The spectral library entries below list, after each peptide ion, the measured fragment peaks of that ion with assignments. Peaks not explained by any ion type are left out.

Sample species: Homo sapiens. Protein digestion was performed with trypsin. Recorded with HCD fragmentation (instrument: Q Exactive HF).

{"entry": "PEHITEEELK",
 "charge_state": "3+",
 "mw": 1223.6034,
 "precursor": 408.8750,
 "ions": {"748.375": [25.2, "y6"],"647.325": [20.4, "y5"],"629.316": [10.4, "y5-H2O"],"518.283": [17.5, "y4"],"500.272": [11.1, "y4-H2O"],"477.246": [11.9, "b4"],"388.135": [9.7, "internal-EEE"],"371.231": [14.2, "y3-H2O"],"364.162": [83.3, "b3"],"346.150": [9.3, "b3-H2O"],"289.651": [11.5, "b5(2+)"],"280.646": [12.1, "b5-H2O(2+)"],"267.109": [22.2, "internal-EH"],"260.197": [39.7, "y2"],"259.092": [17.6, "internal-EE"],"249.098": [20.6, "internal-EH-H2O"],"241.082": [15.9, "internal-EE-H2O"],"231.098": [15.3, "internal-TE"],"147.113": [52.0, "y1"],"130.087": [41.5, "y1-NH3"],"129.103": [54.2, "y1-H2O"],"110.072": [100.0, "immonium H"]}}
Estimated probability: 99%